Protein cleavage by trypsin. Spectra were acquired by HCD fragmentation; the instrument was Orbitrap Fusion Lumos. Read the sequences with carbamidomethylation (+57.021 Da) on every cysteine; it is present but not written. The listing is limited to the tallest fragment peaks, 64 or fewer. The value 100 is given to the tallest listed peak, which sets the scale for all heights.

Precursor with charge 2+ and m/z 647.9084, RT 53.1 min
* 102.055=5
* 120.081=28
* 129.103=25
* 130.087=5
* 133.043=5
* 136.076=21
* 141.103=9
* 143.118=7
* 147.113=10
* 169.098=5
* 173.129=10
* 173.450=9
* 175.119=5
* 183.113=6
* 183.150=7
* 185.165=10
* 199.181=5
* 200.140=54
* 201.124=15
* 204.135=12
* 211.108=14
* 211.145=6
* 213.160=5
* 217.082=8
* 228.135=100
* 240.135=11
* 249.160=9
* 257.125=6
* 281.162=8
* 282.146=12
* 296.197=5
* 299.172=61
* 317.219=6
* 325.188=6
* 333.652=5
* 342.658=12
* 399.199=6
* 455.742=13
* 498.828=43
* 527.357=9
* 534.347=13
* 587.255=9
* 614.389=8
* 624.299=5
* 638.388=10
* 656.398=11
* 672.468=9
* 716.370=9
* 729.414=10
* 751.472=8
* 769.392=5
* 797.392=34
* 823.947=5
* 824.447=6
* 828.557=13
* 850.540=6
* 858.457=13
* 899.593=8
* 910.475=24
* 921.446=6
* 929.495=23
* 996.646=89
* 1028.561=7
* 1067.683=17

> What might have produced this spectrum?
NLAPAGVTIVIVK
How sure: almost certain
Runners-up: none

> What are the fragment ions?
b2 228.135, y10 996.646, b3 299.172, a2 200.140, y10²⁺ 498.828, y1-H2O 129.103, y11 1067.683, internal-VT 201.124, b2-NH3 211.108, y8 828.557, y11²⁺ 534.347, b3-NH3 282.146, internal-APA 240.135, internal-VT-CO 173.129, y1 147.113, internal-IV-CO 185.165, internal-AP-CO 141.103, y6 672.468, y9 899.593, b3-H2O 281.162, internal-VT-H2O 183.113, internal-PAGV 325.188, internal-AP 169.098, y1-NH3 130.087, internal-IV 213.160
Another precursor seems to contribute: NRNDSPILVAEDSPLLGK/3 at m/z 646.68, with y2 204.135, y3 317.219, y5 527.357, b5 587.255, y6 614.389, y7 729.414, b7 797.392, y8 858.457, b8 910.475, y9 929.495, y10 1028.561